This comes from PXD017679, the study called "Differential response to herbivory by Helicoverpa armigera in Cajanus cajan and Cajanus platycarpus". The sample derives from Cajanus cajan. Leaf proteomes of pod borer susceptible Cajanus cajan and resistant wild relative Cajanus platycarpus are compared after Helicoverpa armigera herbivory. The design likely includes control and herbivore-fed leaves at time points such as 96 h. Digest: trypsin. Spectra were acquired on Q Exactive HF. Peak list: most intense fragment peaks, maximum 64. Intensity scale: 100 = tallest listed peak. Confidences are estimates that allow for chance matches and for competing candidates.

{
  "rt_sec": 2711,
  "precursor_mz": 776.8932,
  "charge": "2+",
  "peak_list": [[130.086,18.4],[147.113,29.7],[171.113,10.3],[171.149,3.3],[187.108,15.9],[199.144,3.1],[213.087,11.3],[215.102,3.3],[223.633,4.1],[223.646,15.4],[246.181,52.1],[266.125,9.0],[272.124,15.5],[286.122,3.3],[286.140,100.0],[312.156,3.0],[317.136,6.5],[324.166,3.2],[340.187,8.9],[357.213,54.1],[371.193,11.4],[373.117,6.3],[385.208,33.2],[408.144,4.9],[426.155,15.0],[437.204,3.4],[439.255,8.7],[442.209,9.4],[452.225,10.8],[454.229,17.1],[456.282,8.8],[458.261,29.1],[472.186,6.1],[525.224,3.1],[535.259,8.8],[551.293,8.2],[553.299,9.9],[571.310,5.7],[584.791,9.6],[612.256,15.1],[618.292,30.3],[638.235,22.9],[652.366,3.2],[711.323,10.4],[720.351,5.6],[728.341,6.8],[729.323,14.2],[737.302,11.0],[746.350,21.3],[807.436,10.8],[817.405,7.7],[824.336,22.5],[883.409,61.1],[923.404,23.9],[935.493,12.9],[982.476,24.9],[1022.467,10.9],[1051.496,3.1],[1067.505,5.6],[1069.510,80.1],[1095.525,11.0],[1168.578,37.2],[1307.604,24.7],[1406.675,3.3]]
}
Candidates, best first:
* LGDVVSVHQC(+57.02)PDVK - 99%
Modified residues: carbamidomethylation on C10
Molecular formula: C66H109N19O22S
Calculated mass: 1551.7715 Da
Backbone bonds with an ion: 12 of 13
Neutral mass: 1551.772 Da
Peak identities:
y1-NH3	130.086
y1	147.113
b2	171.113
VV-CO internal	171.149
VS internal	187.108
VV internal	199.144
PD internal	213.087
DV internal	215.102
y2	246.181
HQ internal	266.125
GDV internal	272.124
b3	286.140
PDV internal	312.156
SVH internal	324.166
a4	357.213
GDVV internal	371.193
C(+57.02)PD internal	373.117
b4	385.208
HQC(+57.02) internal	426.155
y7 2+	442.209
SVHQ internal	452.225
y4	458.261
C(+57.02)PDV internal	472.186
VHQC(+57.02) internal	525.224
y9 2+	535.259
b6-H2O	553.299
b6	571.310
y10 2+	584.791
y5	618.292
b7-H2O	652.366
y13 2+	720.351
y6-H2O	728.341
y6-NH3	729.323
y6	746.350
b8	807.436
y7	883.409
b9	935.493
y8	982.476
y9-H2O	1051.496
y9	1069.510
b10	1095.525
y10	1168.578
b12	1307.604
b13	1406.675